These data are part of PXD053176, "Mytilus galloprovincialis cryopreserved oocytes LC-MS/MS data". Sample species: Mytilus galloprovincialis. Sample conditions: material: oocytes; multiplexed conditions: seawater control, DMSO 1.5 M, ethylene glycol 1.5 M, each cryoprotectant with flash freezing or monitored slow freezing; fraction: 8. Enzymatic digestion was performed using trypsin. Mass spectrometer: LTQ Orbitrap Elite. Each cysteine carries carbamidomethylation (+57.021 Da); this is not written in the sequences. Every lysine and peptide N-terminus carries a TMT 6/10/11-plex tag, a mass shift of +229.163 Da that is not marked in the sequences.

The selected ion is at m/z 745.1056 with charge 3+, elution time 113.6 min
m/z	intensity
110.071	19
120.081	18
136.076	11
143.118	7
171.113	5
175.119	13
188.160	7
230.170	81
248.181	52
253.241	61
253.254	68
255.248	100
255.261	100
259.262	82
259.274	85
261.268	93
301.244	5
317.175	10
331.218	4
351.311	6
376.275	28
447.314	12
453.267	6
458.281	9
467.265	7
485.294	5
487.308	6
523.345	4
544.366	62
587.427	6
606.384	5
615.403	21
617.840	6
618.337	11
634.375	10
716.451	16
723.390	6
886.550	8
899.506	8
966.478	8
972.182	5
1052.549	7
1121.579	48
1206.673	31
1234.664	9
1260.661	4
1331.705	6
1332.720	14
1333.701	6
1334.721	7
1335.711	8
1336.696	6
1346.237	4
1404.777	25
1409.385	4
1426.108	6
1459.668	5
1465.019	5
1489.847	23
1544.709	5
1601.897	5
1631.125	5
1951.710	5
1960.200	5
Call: KCGEMGLLGITAPAK
Posterior probability: 0.99
Next best: none found
Modifications: only the fixed ones | Formula: C90[13C]12H176N21[15N]3O26S2 | Theoretical neutral mass: 2232.2943 Da | Precursor mass error: +0.3 ppm | Matched intensity: 28% | Backbone bonds with an ion: 11 of 14 | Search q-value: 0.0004 | Taxon: Mytilus galloprovincialis | Precursor neutral mass: 2232.295 Da
What each peak is:
230.170	whole tag
376.275	y1
447.314	y2
467.265	b4++
544.366	y3
587.427	b1
615.403	y4
617.840	b7++
716.451	y5
886.550	y7
1121.579	b6
1206.673	a7
1234.664	b7
1404.777	b9
1601.897	b11-NH3